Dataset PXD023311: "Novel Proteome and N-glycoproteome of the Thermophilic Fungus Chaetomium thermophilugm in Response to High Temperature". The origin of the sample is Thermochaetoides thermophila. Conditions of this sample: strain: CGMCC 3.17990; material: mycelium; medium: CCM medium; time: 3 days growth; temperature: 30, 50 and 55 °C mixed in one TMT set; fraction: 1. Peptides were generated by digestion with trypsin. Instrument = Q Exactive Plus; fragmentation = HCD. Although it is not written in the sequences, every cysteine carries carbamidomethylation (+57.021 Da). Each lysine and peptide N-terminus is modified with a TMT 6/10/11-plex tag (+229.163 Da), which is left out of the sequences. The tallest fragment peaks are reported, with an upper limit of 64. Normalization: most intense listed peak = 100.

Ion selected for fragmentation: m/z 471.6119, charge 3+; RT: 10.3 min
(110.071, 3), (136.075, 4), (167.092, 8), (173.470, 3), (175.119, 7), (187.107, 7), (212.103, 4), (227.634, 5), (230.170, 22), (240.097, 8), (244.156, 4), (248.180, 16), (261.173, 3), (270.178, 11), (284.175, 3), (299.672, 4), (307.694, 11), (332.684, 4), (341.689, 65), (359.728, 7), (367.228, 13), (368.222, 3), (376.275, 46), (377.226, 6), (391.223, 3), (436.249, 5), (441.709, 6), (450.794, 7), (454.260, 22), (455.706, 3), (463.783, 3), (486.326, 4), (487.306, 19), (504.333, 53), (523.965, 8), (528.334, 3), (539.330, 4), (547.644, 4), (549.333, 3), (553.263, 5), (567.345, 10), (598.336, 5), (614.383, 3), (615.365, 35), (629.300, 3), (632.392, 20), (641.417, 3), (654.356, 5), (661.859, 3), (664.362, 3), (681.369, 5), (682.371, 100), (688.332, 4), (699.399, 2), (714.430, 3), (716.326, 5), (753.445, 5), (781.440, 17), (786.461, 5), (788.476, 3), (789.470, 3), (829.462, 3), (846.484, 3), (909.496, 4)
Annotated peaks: y1 = 376.275 | y2 = 504.333 | y3 = 632.392 | y5 = 846.484 | b1 = 367.228 | b2 = 454.260 | b2^2+ = 227.634 | b3 = 567.345 | b3^2+ = 284.175 | b4 = 682.371 | b4^2+ = 341.689 | b5 = 781.440 | b5^2+ = 391.223 | b6 = 909.496 | y2-H2O = 486.326 | y2-NH3 = 487.306 | y2-NH3^2+ = 244.156 | y3-H2O = 614.383 | y3-NH3 = 615.365 | y4-NH3 = 714.430 | y5-NH3 = 829.462 | b2-H2O = 436.249 | b3-H2O = 549.333 | b4-H2O = 664.362 | b4-H2O^2+ = 332.684 | a5 = 753.445 | imm. H = 110.071 | whole tag = 230.170
Peptide: HSLDVQQK, probability 0.99
Molecular formula: C56[13C]8H107N15[15N]2O18
Precursor error: -3.6 ppm
Bond coverage: 7 of 7
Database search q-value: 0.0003
Protein: Mating factor A secretion protein STE6-like protein (CTHT_0025690, G0S617)
Taxon: Chaetomium thermophilum
Measured neutral mass: 1411.814 Da
Residues whose order the peaks leave open: none